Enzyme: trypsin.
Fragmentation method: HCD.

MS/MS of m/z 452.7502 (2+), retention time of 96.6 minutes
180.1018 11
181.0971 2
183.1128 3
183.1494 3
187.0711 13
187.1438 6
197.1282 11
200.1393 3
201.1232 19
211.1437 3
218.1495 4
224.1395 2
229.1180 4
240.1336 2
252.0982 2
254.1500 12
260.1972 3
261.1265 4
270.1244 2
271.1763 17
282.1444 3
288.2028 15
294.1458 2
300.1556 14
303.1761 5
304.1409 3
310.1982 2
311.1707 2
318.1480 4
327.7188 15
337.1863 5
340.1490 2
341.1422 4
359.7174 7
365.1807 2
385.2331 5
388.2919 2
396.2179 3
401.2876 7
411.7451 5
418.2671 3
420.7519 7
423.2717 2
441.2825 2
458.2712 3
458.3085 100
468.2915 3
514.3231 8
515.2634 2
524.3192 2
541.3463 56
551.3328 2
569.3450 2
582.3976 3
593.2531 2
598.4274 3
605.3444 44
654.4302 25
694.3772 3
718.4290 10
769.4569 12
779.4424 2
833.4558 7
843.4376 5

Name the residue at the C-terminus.
That is arginine (R).

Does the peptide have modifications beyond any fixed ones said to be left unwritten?
Yes. Modification entry: oxidation on M4.

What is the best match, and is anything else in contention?
ADLM(ox)GIIR (very strong)

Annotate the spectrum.
458.3085 y4+, 541.3463 y5-CH4SO+, 605.3444 y5+, 654.4302 y6-CH4SO+, 201.1232 int(DL-CO), 271.1763 y2-NH3+, 288.2028 y2+, 327.7188 y6-CH4SO++, 300.1556 b3+, 187.0711 b2+, 769.4569 y7-CH4SO+, 718.4290 y6+, 401.2876 y3+, 359.7174 y6++, 833.4558 y7+, 420.7519 prec-CH4SO++, 303.1761 y5++, 229.1180 int(DL), 318.1480 int(LM(ox)G), 261.1265 int(LM(ox)), 282.1444 b3-H2O+, 441.2825 y4-NH3+

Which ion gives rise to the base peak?
m/z 458.3085: y4+, the last 4 residues (GIIR), charge 1+.